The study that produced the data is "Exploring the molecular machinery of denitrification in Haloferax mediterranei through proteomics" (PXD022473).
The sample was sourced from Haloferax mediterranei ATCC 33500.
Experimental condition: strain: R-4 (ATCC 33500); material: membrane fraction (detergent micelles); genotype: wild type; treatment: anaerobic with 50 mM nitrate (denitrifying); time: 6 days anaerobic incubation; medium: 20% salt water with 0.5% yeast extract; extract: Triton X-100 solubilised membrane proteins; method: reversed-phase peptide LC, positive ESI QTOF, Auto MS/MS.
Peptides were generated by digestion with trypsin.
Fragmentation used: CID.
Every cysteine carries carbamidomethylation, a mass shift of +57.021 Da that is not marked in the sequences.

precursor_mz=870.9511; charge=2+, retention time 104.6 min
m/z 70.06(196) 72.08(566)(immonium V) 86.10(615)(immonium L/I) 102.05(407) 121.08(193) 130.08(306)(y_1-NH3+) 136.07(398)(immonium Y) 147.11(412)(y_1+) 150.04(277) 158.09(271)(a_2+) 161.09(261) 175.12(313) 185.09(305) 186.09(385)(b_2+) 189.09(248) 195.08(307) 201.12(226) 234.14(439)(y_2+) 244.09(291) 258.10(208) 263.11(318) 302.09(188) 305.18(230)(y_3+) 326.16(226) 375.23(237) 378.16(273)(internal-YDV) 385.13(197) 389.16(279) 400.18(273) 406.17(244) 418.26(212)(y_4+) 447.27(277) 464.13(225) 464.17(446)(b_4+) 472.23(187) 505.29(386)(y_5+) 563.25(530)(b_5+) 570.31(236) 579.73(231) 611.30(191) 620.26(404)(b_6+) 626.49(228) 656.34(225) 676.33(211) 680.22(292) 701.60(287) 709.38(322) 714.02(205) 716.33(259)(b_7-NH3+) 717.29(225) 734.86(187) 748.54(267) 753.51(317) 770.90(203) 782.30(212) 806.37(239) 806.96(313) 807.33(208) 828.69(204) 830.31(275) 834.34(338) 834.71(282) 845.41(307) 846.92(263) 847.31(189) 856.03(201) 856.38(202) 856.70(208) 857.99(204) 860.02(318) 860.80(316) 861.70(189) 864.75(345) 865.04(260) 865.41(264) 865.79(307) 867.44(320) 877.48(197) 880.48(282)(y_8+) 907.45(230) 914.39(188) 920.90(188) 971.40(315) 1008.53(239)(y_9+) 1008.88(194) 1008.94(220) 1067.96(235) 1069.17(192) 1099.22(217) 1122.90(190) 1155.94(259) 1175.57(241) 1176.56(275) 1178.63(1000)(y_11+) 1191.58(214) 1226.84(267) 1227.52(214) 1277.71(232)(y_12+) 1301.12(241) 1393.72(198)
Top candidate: NAYDVGIQDLFSLASK
Confidence: 0.99
Precursor error: +8.4 ppm | Matched intensity: 29% | Backbone bonds with an ion: 11 of 15 | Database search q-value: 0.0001 | Organism: Haloferax mediterranei